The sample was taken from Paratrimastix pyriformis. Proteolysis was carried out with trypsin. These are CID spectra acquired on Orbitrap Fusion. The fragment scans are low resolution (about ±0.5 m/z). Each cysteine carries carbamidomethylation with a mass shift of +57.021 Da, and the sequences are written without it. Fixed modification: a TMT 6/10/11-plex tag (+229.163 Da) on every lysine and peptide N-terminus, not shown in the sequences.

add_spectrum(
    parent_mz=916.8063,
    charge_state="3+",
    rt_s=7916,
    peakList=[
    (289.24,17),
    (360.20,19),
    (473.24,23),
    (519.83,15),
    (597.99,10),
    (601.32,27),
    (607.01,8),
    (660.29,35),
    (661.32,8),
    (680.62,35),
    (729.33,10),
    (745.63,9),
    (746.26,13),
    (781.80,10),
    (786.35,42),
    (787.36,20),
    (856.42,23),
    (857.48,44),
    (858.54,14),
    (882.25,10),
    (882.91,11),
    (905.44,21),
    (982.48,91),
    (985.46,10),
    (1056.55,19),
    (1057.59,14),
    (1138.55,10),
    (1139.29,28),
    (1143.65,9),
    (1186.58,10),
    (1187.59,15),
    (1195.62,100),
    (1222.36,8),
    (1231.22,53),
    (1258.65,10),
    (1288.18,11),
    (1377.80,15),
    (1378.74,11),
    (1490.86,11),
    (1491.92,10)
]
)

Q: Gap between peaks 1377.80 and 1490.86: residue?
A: Between the peaks lies a gap of 113.06, matching leucine or isoleucine (L/I), for which the residue mass is 113.08.

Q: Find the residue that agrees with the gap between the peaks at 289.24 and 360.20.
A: Here the gap is 70.96, a match for alanine (A) with its residue mass of 71.04.

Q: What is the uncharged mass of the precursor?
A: The calculation (m/z − 1.00728) × 3 returns 2747.397 Da.

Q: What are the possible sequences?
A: EEATPVSLSSFLADSQAGQQLANR (0.99)

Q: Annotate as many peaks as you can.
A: 289.24 (y2); 360.20 (y3); 473.24 (y4); 601.32 (y5); 660.29 (b4); 661.32 (b4 M+1); 729.33 (y6); 746.26 (b12(2+)); 781.80 (b13(2+)); 786.35 (y7); 787.36 (y7 M+1); 856.42 (b6); 857.48 (y8); 858.54 (y8 M+1); 882.91 (b15(2+)); 982.48 (b17(2+)); 985.46 (y9); 1056.55 (b8); 1057.59 (b8 M+1); 1138.55 (b20(2+)); 1143.65 (b9); 1187.59 (y11); 1258.65 (y12); 1377.80 (b11); 1378.74 (b11 M+1); 1490.86 (b12); 1491.92 (b12 M+1)